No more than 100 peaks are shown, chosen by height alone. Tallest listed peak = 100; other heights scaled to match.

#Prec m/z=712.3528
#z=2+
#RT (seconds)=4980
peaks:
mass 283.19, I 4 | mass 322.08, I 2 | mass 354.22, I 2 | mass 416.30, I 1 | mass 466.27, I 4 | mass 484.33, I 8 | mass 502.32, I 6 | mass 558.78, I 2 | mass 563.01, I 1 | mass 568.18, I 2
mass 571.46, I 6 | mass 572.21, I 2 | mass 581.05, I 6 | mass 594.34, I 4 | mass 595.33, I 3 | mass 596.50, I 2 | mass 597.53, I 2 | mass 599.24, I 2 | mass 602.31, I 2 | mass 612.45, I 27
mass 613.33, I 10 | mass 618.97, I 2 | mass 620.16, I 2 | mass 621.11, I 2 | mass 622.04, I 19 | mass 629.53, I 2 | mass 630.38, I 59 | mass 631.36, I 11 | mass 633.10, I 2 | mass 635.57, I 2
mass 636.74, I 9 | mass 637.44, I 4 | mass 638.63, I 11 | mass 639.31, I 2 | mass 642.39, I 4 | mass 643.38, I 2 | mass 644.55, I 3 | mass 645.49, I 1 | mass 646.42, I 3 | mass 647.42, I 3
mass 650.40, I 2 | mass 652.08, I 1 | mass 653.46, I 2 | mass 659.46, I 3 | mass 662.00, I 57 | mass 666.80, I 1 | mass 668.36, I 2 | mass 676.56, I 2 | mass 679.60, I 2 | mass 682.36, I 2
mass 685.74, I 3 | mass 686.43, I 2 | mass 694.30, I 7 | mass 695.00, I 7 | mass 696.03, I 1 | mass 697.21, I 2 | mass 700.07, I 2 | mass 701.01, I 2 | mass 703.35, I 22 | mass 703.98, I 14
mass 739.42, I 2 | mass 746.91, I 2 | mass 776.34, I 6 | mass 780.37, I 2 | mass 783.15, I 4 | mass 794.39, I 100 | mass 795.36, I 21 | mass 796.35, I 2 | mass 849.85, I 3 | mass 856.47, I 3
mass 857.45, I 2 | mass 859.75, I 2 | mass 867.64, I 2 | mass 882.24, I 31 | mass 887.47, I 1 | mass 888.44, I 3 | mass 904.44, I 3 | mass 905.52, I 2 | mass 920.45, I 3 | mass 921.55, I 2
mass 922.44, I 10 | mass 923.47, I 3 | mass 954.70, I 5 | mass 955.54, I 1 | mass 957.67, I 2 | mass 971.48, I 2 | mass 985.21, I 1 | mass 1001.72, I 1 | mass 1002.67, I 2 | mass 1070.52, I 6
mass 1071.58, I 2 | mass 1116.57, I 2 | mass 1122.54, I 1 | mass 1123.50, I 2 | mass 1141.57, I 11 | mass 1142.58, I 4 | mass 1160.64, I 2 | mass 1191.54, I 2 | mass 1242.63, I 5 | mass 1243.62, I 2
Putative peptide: TISSLQPEDVATY - confident
PTMs: none
Elemental formula: C62H98N14O24
Monoisotopic mass: 1422.6878 Da
Precursor error: +2.3 ppm
Explained intensity: 50%
Bond coverage: 7 of 12
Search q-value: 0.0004
Measured neutral mass: 1422.691 Da
Order not shown by the fragments: T1-L5, P7-E8
Explained peaks: 283.19 y2+, 484.33 b5-H2O+, 502.32 b5+, 612.45 b6-H2O+, 630.38 b6+, 631.36 b6+ 13C, 703.35 prec-H2O++, 776.34 y7-H2O+, 794.39 y7+, 795.36 y7+ 13C, 856.47 b8+, 857.45 b8+ 13C, 904.44 y8-H2O+, 905.52 y8-H2O+ 13C, 922.44 y8+, 923.47 y8+ 13C, 971.48 b9+, 1070.52 b10+, 1071.58 b10+ 13C, 1123.50 b11-H2O+, 1141.57 b11+, 1142.58 b11+ 13C, 1242.63 b12+, 1243.62 b12+ 13C

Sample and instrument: The sample was taken from Homo sapiens. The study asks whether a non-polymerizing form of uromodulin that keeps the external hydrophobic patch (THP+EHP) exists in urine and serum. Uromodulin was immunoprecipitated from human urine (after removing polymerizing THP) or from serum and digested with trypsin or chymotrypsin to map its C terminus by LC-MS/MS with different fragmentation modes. Conditions of this sample: method: Orbitrap Fusion Lumos, chymotrypsin digest, CID. enzyme=chymotrypsin. Fragmented by CID. Fragment tolerance: 0.5 m/z.